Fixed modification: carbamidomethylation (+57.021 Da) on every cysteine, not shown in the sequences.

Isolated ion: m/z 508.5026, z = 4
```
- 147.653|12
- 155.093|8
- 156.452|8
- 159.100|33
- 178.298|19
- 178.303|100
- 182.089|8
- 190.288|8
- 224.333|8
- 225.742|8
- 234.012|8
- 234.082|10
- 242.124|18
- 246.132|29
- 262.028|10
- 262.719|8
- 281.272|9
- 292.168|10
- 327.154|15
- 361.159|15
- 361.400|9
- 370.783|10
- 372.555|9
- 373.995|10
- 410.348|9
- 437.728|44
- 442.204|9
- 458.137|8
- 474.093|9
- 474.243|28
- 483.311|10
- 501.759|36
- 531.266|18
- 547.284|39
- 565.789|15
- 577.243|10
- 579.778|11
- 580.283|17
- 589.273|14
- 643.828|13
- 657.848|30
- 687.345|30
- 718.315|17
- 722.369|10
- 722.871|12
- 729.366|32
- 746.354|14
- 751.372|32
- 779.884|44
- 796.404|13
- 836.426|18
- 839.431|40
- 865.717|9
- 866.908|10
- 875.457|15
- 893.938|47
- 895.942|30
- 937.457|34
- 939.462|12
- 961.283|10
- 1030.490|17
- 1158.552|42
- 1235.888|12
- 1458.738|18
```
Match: HSEAFEALQQKSQGLDSR
Assignment confidence: 99%
Mods: none
Chemical formula: C85H135N27O31
Calculated monoisotopic mass: 2029.9817 Da
Precursor mass error: -0.2 ppm
Matched intensity: 60%
Backbone bonds with an ion: 15 of 17
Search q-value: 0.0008
Protein: Cytoskeleton-associated protein 4 (CKAP4, Q07065)
Stretches of unproven order: E3-A4, A7-L8
Interpreted peaks: 547.284 y5+, 159.100 z1+, 246.132 z2+, 361.159 z3+, 474.243 z4+, 531.266 z5+, 746.354 z7+, 437.728 z8++, 501.759 z9++, 565.789 z10++, 657.848 z12++, 722.369 z13++, 895.942 z16++, 939.462 z17++, 155.093 c1+, 242.124 c2+, 442.204 c4+, 589.273 c5+, 718.315 c6+, 1030.490 c9+, 1158.552 c10+, 579.778 c10++, 643.828 c11++, 687.345 c12++, 751.372 c13++, 779.884 c14++, 836.426 c15++, 893.938 c16++, 937.457 c17++, 875.457 z8+H+, 722.871 z13++ iso1

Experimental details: Sample source (organism): Homo sapiens. The sample: strain: U2OS; material: cells; genotype: HPF1 knockout; treatment: hydrogen peroxide; dose: 2 mM; time: 10 min; extract: nuclear soluble fraction, mono-ADP-ribose peptide enrichment. Cleaved with trypsin. These are ETD spectra acquired on Orbitrap Fusion Lumos.